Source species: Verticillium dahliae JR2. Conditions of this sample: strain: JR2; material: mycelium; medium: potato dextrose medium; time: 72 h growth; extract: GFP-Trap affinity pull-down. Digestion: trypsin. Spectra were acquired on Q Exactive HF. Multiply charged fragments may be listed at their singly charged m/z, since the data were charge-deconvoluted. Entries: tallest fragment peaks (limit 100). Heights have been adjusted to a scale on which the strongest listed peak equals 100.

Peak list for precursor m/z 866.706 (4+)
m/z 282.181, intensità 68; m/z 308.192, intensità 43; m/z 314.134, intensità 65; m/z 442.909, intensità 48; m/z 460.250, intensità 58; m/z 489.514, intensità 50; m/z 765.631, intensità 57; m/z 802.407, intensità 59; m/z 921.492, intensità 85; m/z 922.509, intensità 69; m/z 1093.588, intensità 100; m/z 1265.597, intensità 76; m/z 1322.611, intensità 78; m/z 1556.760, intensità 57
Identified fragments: 282.181 int PAL; 314.134 int PTD; 802.407 b15^2; 921.492 y8; 1093.588 y10; 1265.597 b11
Sequence: PTREEITYFGAGPALLPTDVLETAAQALIDYK
Estimated confidence: 0.60
Alternatives: -
Precursor neutral mass: 3462.795 Da